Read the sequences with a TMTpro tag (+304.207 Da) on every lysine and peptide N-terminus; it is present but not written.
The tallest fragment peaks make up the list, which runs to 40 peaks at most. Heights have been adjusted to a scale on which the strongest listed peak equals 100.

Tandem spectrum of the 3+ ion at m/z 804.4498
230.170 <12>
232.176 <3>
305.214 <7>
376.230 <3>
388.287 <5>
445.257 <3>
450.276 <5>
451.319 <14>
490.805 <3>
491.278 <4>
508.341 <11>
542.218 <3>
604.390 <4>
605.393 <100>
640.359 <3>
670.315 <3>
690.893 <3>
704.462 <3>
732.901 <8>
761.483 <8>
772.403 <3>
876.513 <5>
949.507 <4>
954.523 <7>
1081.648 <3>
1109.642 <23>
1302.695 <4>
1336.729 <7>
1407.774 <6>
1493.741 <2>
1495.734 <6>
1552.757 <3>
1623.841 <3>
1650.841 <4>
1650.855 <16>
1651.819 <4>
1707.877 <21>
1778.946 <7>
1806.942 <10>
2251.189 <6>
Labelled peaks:
m/z 451.32: y1 +K
m/z 508.34: y2 +G
m/z 605.39: y3 +P
m/z 704.46: y4 +V
m/z 761.48: y5 +G
m/z 876.51: y6 +D
m/z 1302.70: y12
m/z 491.28: b2 +GE
m/z 490.81: b4++ +KG
m/z 1109.64: b5 +E
m/z 640.36: b7++ +P[+15.9949]G
m/z 1336.73: b8 +G
m/z 1407.77: b9 +A
m/z 732.90: b10++ +G
m/z 1650.86: b12 +AD
m/z 1707.88: b13 +G
m/z 1806.94: b14 +V
m/z 1081.65: a5
m/z 1778.95: a14
m/z 305.21: tag ion
Potential peptides:
* GEKGEP[+15.9949]GGAGADGVPGK - 75%

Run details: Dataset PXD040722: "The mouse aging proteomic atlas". Sample origin: Mus musculus. Conditions of this sample: strain: C57BL/6J; genotype: wild type; mixed in run: ages 6, 15, 24 and 30 months. Digestion enzyme: trypsin. Data acquired on Orbitrap Fusion Lumos.